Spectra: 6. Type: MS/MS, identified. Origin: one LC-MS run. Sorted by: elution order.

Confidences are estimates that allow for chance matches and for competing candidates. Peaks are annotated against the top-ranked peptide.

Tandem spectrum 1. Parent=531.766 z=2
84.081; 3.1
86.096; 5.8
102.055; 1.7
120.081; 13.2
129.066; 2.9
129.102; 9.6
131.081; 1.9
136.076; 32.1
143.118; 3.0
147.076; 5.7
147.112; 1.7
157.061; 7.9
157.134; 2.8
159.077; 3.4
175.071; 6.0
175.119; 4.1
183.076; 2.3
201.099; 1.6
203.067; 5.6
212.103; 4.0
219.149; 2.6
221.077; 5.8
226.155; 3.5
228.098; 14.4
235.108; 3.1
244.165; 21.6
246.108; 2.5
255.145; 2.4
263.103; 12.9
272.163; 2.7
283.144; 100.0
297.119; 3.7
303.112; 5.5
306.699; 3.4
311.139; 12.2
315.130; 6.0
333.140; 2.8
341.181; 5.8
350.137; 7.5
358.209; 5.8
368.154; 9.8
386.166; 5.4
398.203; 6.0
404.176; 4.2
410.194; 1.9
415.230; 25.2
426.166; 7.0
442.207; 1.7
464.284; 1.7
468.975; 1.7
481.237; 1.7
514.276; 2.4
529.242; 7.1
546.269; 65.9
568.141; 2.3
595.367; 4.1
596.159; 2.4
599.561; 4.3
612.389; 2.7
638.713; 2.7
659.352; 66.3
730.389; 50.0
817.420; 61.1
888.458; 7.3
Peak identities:
y1 +K: 147.112
y2 +P: 244.165
y3 +N: 358.209
y4 +G: 415.230
y5 +M: 546.269
y6 +I: 659.352
y7 +A: 730.389
y8 +S: 817.420
y9 +A: 888.458
b2 +SS: 175.071
b3 +A: 246.108
b4 +S: 333.140
b5 +A: 404.176
y1-H2O: 129.102
y2-H2O: 226.155
y3-NH3: 341.181
y4-NH3: 398.203
y5-NH3: 529.242
b2-H2O: 157.061
b3-H2O: 228.098
b4-H2O: 315.130
b5-H2O: 386.166
a2: 147.076
int(SA-CO): 131.081
int(SA): 159.077
int(NP): 212.103
int(MGN): 303.112
K-NH3 immonium: 84.081
L/I immonium: 86.096
Sequences that fit:
- SSASAIMGNPK - high, 99%
Formula: C43H75N13O16S
Calculated monoisotopic mass: 1061.5175 Da
Explained intensity: 60%
Residues the ladder does not order: none

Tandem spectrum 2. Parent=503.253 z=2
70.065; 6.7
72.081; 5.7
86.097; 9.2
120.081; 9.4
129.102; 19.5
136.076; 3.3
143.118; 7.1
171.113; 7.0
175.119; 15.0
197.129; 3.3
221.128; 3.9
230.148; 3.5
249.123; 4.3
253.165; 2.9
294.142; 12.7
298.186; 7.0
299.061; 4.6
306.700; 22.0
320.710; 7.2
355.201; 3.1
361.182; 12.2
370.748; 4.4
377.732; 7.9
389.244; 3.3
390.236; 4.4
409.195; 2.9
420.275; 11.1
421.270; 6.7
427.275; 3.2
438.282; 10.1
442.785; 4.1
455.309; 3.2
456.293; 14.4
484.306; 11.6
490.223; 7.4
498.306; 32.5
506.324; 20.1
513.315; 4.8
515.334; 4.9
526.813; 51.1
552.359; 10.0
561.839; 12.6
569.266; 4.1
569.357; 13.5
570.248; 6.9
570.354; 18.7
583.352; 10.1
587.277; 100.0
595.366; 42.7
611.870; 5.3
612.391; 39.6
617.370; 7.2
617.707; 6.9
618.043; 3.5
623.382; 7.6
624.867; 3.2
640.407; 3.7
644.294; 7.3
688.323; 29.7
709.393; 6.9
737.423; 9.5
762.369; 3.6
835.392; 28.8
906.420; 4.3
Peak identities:
y1 +R: 175.119
y3 +GE: 361.182
y4 +E: 490.223
y5 +P: 587.277
y5++: 294.142
y6 +T: 688.323
y7 +F: 835.392
b2 +VA: 171.113
y5-H2O: 569.266
y5-NH3: 570.248
y7-H2O++: 409.195
a2: 143.118
P immonium: 70.065
V immonium: 72.081
F immonium: 120.081
Sequences that fit:
- VAFTPEGER - high, 99%
Formula: C44H68N12O15
Calculated monoisotopic mass: 1004.4927 Da
Explained intensity: 33%
Protein match: Endoplasmic reticulum chaperone BiP (Hspa5, P20029)
Organism: Mus musculus
Residues the ladder does not order: V1-A2, G7-E8

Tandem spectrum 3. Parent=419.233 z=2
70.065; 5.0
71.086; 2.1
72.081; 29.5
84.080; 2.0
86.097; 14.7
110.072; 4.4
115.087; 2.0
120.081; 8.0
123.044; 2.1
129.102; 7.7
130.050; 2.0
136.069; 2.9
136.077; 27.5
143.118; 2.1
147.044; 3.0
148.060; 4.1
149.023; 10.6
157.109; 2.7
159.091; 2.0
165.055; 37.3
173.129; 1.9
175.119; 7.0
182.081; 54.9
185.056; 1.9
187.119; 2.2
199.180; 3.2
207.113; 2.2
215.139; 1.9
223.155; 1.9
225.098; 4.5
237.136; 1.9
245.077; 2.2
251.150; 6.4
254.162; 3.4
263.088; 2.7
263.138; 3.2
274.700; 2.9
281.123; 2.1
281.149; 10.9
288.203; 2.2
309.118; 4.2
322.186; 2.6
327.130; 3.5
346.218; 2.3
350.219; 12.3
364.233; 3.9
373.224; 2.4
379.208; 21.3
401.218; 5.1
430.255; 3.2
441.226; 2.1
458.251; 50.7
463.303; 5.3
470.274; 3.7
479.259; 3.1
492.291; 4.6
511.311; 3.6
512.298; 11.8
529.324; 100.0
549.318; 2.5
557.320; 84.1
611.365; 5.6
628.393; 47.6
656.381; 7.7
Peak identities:
y1 +Y: 182.081
y2 +V: 281.149
b2 +RP: 254.162
b4 +FG: 458.251
b5 +V: 557.320
b6 +V: 656.381
y2-H2O: 263.138
b2-NH3: 237.136
b4-NH3: 441.226
a4: 430.255
a5: 529.324
a6: 628.393
int(PFGV): 401.218
P immonium: 70.065
V immonium: 72.081
F immonium: 120.081
Y immonium: 136.077
Sequences that fit:
- RPFGVVY - fairly high, 85%
Formula: C41H60N10O9
Calculated monoisotopic mass: 836.4545 Da
Explained intensity: 65%
Protein match: Alpha-2-HS-glycoprotein (Ahsg, P29699)
Organism: Mus musculus
Residues the ladder does not order: R1-P2, F3-G4

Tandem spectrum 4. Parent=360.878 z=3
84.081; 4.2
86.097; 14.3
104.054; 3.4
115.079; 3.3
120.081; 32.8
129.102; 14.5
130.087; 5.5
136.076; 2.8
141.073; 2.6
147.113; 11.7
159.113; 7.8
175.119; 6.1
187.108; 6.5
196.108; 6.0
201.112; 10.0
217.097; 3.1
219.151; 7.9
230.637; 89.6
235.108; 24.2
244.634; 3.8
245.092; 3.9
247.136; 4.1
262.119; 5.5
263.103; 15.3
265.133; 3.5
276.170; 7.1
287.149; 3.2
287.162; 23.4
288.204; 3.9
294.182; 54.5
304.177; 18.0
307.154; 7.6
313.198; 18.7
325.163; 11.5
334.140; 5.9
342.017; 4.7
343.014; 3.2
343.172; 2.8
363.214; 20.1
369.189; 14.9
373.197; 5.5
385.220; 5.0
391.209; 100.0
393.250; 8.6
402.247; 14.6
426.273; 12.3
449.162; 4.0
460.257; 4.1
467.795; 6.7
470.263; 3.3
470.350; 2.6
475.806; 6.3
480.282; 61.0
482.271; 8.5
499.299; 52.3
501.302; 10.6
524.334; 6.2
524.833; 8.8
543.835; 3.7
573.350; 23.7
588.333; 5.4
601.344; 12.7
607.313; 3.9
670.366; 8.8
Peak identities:
y1 +K: 147.113
y2 +F: 294.182
y3 +V: 393.250
y4 +S: 480.282
b2 +FR: 304.177
b3 +S: 391.209
b3++: 196.108
b4++ +P: 244.634
b5 +L: 601.344
y1-H2O: 129.102
y1-NH3: 130.087
y2-H2O: 276.170
b2-NH3: 287.149
b3-H2O: 373.197
b6-H2O: 670.366
b7-H2O++: 385.220
a3: 363.214
a5: 573.350
int(SV-CO): 159.113
int(SV): 187.108
K-NH3 immonium: 84.081
L/I immonium: 86.097
F immonium: 120.081
Sequences that fit:
- FRSPLSVFK - high, 99%
Formula: C52H81N13O12
Calculated monoisotopic mass: 1079.6128 Da
Explained intensity: 50%
Protein match: Peptidyl-glycine alpha-amidating monooxygenase (Pam, P97467)
Organism: Mus musculus
Residues the ladder does not order: F1-R2

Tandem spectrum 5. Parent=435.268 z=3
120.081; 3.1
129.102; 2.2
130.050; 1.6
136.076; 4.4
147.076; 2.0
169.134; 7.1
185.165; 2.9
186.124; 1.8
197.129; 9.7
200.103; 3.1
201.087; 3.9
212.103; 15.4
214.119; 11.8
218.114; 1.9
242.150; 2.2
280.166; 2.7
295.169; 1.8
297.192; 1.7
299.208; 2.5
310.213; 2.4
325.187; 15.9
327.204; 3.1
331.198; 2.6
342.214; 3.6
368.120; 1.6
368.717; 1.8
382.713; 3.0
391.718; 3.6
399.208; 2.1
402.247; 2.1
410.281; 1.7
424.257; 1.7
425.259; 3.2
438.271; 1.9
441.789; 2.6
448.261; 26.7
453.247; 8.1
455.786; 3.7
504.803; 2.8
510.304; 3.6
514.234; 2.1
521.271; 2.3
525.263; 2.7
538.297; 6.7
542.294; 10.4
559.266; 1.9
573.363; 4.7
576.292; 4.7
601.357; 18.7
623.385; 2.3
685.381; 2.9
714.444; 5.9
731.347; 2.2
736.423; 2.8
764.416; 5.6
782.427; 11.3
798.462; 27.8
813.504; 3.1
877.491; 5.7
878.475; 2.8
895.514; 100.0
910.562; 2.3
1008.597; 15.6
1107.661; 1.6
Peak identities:
y2 +YL: 295.169
y6: 798.462
y7 +P: 895.514
y7++: 448.261
y8 +I: 1008.597
y8++: 504.803
y9 +V: 1107.661
y10+++ +P: 402.247
b2 +VP: 197.129
a2: 169.134
int(PVI): 310.213
int(PPRIH): 601.357
int(PPRIHY): 764.416
Y immonium: 136.076
Sequences that fit:
- VPVIPPRIHYL - high, 99%
Formula: C64H102N16O13
Calculated monoisotopic mass: 1302.7812 Da
Explained intensity: 53%
Protein match: Prolargin (Prelp, Q9JK53)
Organism: Mus musculus
Residues the ladder does not order: P6-H9, Y10-L11

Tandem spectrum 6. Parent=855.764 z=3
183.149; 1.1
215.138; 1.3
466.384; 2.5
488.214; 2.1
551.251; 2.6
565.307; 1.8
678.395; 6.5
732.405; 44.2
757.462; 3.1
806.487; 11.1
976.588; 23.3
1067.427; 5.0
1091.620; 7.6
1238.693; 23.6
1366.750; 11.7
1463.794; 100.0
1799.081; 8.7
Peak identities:
y4: 565.307
y5 +L: 678.395
y6 +K: 806.487
y8 +GL: 976.588
y9 +D: 1091.620
y10 +F: 1238.693
y12 +GA: 1366.750
y13 +P: 1463.794
y13++: 732.405
b6-NH3: 551.251
int(PGAFD): 488.214
Sequences that fit:
- GGNPLENSGFEPGAFDGLKLNYLR - fairly high, 90%
Formula: C115H173N31O36
Calculated monoisotopic mass: 2564.2660 Da
Explained intensity: 92%
Protein match: Biglycan (Bgn, P28653)
Organism: Mus musculus
Residues the ladder does not order: G1-E11, G13-A14, G17-L18, N21-R24

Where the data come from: Sample origin: Mus musculus. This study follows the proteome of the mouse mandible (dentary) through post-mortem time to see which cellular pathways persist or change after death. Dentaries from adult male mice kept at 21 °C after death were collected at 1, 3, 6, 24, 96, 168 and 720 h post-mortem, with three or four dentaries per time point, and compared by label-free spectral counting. Dentaries cleaned, crushed, HCl-demineralised; pellet resuspended in ammonium bicarbonate/DTT/urea, trypsin digested; nano-LC C18 120 min gradient on Q Exactive, DDA top-10, label-free spectral counting. Experimental condition: strain: CBB6F1; material: mandible (dentary); genotype: wild type; treatment: post-mortem at 21 °C; time: 24 h post-mortem. The proteins underwent trypsin digestion. For these measurements the instrument was Q Exactive.